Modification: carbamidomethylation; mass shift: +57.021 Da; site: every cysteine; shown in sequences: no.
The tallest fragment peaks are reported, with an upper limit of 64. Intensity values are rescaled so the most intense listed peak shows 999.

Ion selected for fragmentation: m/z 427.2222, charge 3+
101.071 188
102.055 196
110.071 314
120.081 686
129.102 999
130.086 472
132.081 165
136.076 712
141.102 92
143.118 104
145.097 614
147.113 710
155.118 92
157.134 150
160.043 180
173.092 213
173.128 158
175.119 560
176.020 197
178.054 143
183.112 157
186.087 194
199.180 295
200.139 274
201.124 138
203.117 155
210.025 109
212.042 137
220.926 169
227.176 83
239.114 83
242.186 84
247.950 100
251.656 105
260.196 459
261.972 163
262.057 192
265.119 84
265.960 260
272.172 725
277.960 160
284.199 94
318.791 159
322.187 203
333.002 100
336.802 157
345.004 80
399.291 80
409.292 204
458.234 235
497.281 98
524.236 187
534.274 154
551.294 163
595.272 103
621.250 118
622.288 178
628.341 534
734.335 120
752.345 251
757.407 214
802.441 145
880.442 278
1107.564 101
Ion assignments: 147.11 y1 +K | 260.20 y2 +L | 752.35 y6 | 880.44 y7 +K | 1107.56 y9 +NI | 173.09 b2 +TA | 129.10 y1-H2O | 130.09 y1-NH3 | 242.19 y2-H2O | 734.34 y6-H2O | 145.10 a2 | 120.08 imm(F)
Ranked matches:
1) TANIKDFDDLK (high)
Modified residues: none; Precursor mass error: -0.6 ppm; Intensity explained: 33%; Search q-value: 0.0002; Measured neutral mass: 1278.645 Da; Order not shown by the fragments: T1-A2, N3-I4, D6-D9

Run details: Protease used: trypsin. Note that fragments of known charge are reported as if singly charged.